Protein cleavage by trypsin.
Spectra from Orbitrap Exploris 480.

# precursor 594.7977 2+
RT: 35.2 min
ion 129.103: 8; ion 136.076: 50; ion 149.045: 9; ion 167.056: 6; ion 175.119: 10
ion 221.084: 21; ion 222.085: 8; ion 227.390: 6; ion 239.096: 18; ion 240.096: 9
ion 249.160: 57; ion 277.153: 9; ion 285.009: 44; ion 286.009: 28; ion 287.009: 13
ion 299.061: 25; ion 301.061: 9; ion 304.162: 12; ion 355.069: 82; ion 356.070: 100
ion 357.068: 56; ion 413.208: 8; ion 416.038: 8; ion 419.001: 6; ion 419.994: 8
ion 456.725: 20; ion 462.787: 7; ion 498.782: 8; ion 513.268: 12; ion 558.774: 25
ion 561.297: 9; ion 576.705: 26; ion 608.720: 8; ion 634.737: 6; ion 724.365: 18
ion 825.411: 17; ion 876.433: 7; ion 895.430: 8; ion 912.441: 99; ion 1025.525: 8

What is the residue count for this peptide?
9 residues long.

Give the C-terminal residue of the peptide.
R (arginine).

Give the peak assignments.
136.076 [Imm-Y]; 175.119 [y1]; 249.160 [a2]; 277.153 [b2]; 304.162 [y2]; 413.208 [y6++]; 456.725 [y7++]; 513.268 [y8++]; 561.297 [y4]; 724.365 [y5]; 825.411 [y6]; 912.441 [y7]; 1025.525 [y8]

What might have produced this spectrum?
YISTYKEER, probability 0.99